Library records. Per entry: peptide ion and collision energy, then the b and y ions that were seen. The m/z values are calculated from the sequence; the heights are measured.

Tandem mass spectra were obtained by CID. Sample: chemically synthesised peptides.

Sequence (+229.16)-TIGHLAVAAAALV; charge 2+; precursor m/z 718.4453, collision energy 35
411.755 0.04 "b6^2"
461.290 0.07 "b7^2"
496.798 0.14 "y11^2"
532.327 0.28 "b9^2"
553.340 0.02 "y12^2"
567.845 0.45 "b10^2"
603.364 1.00 "b11^2"
659.906 0.29 "b12^2"
751.466 0.01 "b5"
822.503 0.01 "b6"
921.572 0.03 "b7"
992.609 0.02 "b8"

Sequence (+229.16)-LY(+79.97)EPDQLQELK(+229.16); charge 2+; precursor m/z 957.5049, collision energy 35
343.254 0.11 "b1"
376.276 0.23 "y1"
489.360 0.23 "y2"
586.284 0.15 "b2"
600.345 0.07 "y8^2"
618.402 0.16 "y3"
715.327 0.49 "b3"
746.461 0.18 "y4"
812.379 0.02 "b4"
859.545 0.17 "y5"
927.406 1.00 "b5"
987.604 0.60 "y6"
1055.465 0.14 "b6"
1102.631 0.02 "y7"
1168.549 0.15 "b7"
1199.683 0.66 "y8"
1296.607 0.13 "b8"
1328.726 0.11 "y9"
1425.650 0.19 "b9"
1538.734 0.19 "b10"
1571.756 0.09 "y10"

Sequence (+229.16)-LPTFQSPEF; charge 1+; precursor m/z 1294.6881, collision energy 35
392.182 0.02 "y3"
479.214 0.02 "y4"
541.355 0.02 "b3"
607.272 0.02 "y5"
688.423 0.23 "b4"
754.341 0.02 "y6"
816.482 0.65 "b5"
855.388 0.03 "y7"
903.514 1.00 "b6"
952.441 0.02 "y8"
1000.567 0.04 "b7"
1129.609 0.78 "b8"

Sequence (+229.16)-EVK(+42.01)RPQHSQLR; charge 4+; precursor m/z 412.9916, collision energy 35
175.119 0.07 "y1"
252.150 0.09 "y4^2"
288.203 0.18 "y2"
289.159 0.05 "y7^3"
294.518 0.01 "b5^3"
314.697 0.03 "b3^2"
320.680 0.08 "y5^2"
337.205 0.02 "b6^3"
341.193 0.01 "y8^3"
359.213 0.15 "b1"
382.891 0.19 "b7^3"
384.709 0.04 "y6^2"
392.748 0.29 "b4^2"
397.895 0.29 "y9^3"
411.902 0.02 "b8^3"
416.262 0.03 "y3"
430.918 0.10 "y10^3"
433.236 0.07 "y7^2"
441.274 0.07 "b5^2"
454.588 0.07 "b9^3"
458.281 0.07 "b2"
492.282 0.19 "b10^3"
503.294 0.50 "y4"
505.303 1.00 "b6^2"
511.286 0.06 "y8^2"
573.833 0.47 "b7^2"
596.339 0.03 "y9^2"
617.349 0.03 "b8^2"
628.387 0.03 "b3"
640.353 0.03 "y5"
645.873 0.02 "y10^2"
681.378 0.02 "b9^2"

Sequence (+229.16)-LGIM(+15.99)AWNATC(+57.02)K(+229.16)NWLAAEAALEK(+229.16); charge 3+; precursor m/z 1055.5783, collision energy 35
343.254 0.17 "b1"
376.276 0.50 "y1"
505.318 0.33 "y2"
513.360 0.17 "b3"
618.402 0.50 "y3"
660.395 0.17 "b4"
689.440 0.33 "y4"
731.432 0.33 "b5"
760.477 0.67 "y5"
889.519 0.50 "y6"
901.532 0.33 "y12^2"
917.512 0.50 "b6"
960.556 1.00 "y7"
981.548 0.33 "y13^2"
1011.029 0.67 "b13^2"
1031.593 1.00 "y8"
1067.571 0.50 "b14^2"
1102.592 0.67 "b8"
1124.612 0.33 "y16^2"
1138.608 0.67 "b16^2"
1144.677 0.67 "y9"
1203.639 0.67 "b9"
1217.651 0.33 "y17^2"
1238.648 0.50 "b18^2"
1253.170 0.33 "y18^2"
1274.166 0.83 "b19^2"
1326.688 0.33 "y19^2"
1330.757 0.83 "y10"
1363.670 0.33 "b10"
1395.230 0.50 "b21^2"
1411.740 0.50 "y21^2"
1444.800 0.17 "y11"

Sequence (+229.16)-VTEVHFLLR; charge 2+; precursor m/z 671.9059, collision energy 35
288.203 0.05 "y2"
329.239 0.38 "b1"
343.211 0.02 "y5^2"
398.232 0.76 "b5^2"
401.287 0.07 "y3"
430.286 0.12 "b2"
471.766 0.94 "b6^2"
507.790 0.03 "y8^2"
528.308 0.85 "b7^2"
548.355 0.16 "y4"
559.329 0.60 "b3"
584.850 0.35 "b8^2"
658.397 0.45 "b4"
685.414 0.22 "y5"
784.483 0.51 "y6"
795.456 0.28 "b5"
913.525 0.18 "y7"
942.525 0.19 "b6"
1014.573 1.00 "y8"
1055.609 0.23 "b7"
1168.693 0.39 "b8"

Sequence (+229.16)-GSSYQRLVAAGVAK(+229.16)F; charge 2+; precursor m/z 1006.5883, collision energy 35
446.776 0.01 "y7^2"
523.344 0.13 "y2"
594.381 0.10 "y3"
624.319 0.02 "b4"
630.903 0.03 "y10^2"
631.856 0.02 "b10^2"
660.367 0.02 "b11^2"
693.450 0.06 "y4"
694.932 0.05 "y11^2"
745.420 0.05 "b13^2"
750.471 0.21 "y5"
752.378 0.07 "b5"
819.980 0.05 "y13^2"
821.508 0.10 "y6"
863.496 0.02 "y14^2"
892.545 0.34 "y7"
908.479 0.12 "b6"
924.049 1.00 "b14^2"
991.614 0.18 "y8"
1021.563 0.04 "b7"
1104.698 0.11 "y9"
1120.631 0.12 "b8"
1191.668 0.07 "b9"
1260.799 0.02 "y10"
1262.705 0.15 "b10"
1319.727 0.02 "b11"
1388.858 0.02 "y11"
1418.795 0.10 "b12"
1489.832 0.15 "b13"
1638.953 0.02 "y13"

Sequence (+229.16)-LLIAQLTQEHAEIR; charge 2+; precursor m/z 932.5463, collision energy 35
288.203 0.12 "y2"
343.254 0.38 "b1"
417.246 0.04 "y3"
456.338 0.50 "b2"
488.283 0.08 "y4"
492.249 0.02 "y8^2"
569.422 0.45 "b3"
612.820 0.02 "y10^2"
625.342 0.33 "y5"
640.460 0.22 "b4"
648.339 0.01 "y11^2"
688.909 0.07 "b10^2"
724.427 0.07 "b11^2"
754.384 0.16 "y6"
761.423 0.07 "y13^2"
768.518 0.37 "b5"
788.948 1.00 "b12^2"
845.490 0.09 "b13^2"
881.602 0.26 "b6"
882.443 0.28 "y7"
982.650 0.15 "b7"
983.490 0.37 "y8"
1096.575 0.29 "y9"
1110.708 0.09 "b8"
1224.633 0.25 "y10"
1239.751 0.22 "b9"
1295.670 0.69 "y11"
1376.810 0.09 "b10"
1408.754 0.35 "y12"
1447.847 0.05 "b11"
1521.838 0.26 "y13"
1576.890 0.18 "b12"
1689.974 0.07 "b13"

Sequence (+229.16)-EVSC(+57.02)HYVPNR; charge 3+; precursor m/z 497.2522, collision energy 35
175.119 0.07 "y1"
289.162 0.01 "y2"
324.677 0.01 "y5^2"
359.213 0.02 "b1"
386.215 0.75 "y3"
393.206 0.07 "y6^2"
421.705 0.45 "b5^2"
458.281 0.04 "b2"
473.222 0.10 "y7^2"
485.283 1.00 "y4"
503.237 0.29 "b6^2"
545.313 0.06 "b3"
552.771 0.44 "b7^2"
566.272 0.02 "y9^2"
601.297 0.01 "b8^2"
648.346 0.69 "y5"
658.319 0.08 "b9^2"
705.344 0.03 "b4"
785.405 0.02 "y6"
842.403 0.05 "b5"

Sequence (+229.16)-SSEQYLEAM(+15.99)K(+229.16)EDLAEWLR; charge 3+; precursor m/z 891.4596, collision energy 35
474.282 0.25 "y3"
787.446 1.00 "y6"
803.927 0.50 "y11^2"
943.466 0.50 "b12^2"
1066.525 0.25 "b7"
1100.048 0.50 "b15^2"
1249.630 0.50 "b17^2"

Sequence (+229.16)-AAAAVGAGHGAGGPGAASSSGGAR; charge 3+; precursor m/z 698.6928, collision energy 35
301.207 0.03 "b1"
303.178 0.02 "y3"
346.670 0.01 "y8^2"
360.199 0.05 "y4"
372.244 0.06 "b2"
410.699 0.03 "y10^2"
443.282 0.24 "b3"
447.231 0.05 "y5"
459.225 0.14 "y11^2"
468.267 0.17 "b9^2"
487.736 0.09 "y12^2"
496.777 0.82 "b10^2"
514.319 0.25 "b4"
516.247 0.04 "y13^2"
532.296 0.87 "b11^2"
534.263 0.10 "y6"
551.765 0.11 "y14^2"
560.807 0.76 "b12^2"
580.276 0.26 "y15^2"
589.317 1.00 "b13^2"
613.387 0.29 "b5"
621.295 0.19 "y7"
637.844 0.16 "b14^2"
648.806 0.32 "y16^2"
666.354 0.75 "b15^2"
670.409 0.37 "b6"
677.316 0.47 "y17^2"
692.332 0.56 "y8"
701.873 0.02 "b16^2"
712.835 0.06 "y18^2"
737.392 0.22 "b17^2"
741.446 0.31 "b7"
763.369 0.14 "y9"
780.908 0.06 "b18^2"
790.880 0.06 "y20^2"
798.467 0.62 "b8"
820.391 0.04 "y10"
824.424 0.02 "b19^2"
826.398 0.03 "y21^2"
861.917 0.07 "y22^2"
867.940 0.03 "b20^2"
896.450 0.03 "b21^2"
897.435 0.09 "y23^2"
917.444 0.50 "y11"
924.961 0.05 "b22^2"
935.526 0.13 "b9"
960.480 0.11 "b23^2"
974.465 0.29 "y12"
1031.486 0.64 "y13"
1102.524 0.24 "y14"
1120.606 0.01 "b12"
1159.545 0.46 "y15"
1177.628 0.03 "b13"
1296.604 0.01 "y16"

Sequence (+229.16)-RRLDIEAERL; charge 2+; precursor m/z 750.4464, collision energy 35
288.203 0.04 "y2"
386.271 0.05 "b1"
479.764 0.02 "y8^2"
488.283 0.13 "y4"
506.809 0.03 "b6^2"
542.372 0.04 "b2"
606.849 0.10 "b8^2"
617.325 0.04 "y5"
655.456 0.16 "b3"
684.899 1.00 "b9^2"
730.409 0.39 "y6"
770.483 0.19 "b4"
845.436 0.05 "y7"
883.568 0.02 "b5"
958.520 0.04 "y8"
1012.610 0.11 "b6"
1083.647 0.02 "b7"
1114.621 0.04 "y9"
1212.690 0.07 "b8"

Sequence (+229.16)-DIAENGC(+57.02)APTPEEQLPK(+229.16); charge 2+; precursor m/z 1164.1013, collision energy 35
345.197 0.05 "b1"
376.276 0.64 "y1"
458.281 0.11 "b2"
473.328 1.00 "y2"
529.318 0.09 "b3"
586.413 0.30 "y3"
634.358 0.09 "y9^2"
658.361 0.23 "b4"
714.471 0.05 "y4"
749.892 0.05 "y11^2"
772.404 0.18 "b5"
829.425 0.18 "b6"
835.424 0.11 "y13^2"
843.514 0.18 "y5"
899.946 0.07 "y14^2"
935.464 0.16 "y15^2"
972.556 0.20 "y6"
989.456 0.41 "b7"
1060.493 0.77 "b8"
1069.609 0.64 "y7"
1258.594 0.43 "b10"
1267.710 0.66 "y9"
1338.747 0.18 "y10"
1355.646 0.02 "b11"
1484.689 0.09 "b12"
1498.777 0.07 "y11"
1555.799 0.07 "y12"
1613.731 0.14 "b13"
1669.842 0.14 "y13"
1741.790 0.14 "b14"
1854.874 0.34 "b15"
1869.921 0.02 "y15"
1951.927 0.18 "b16"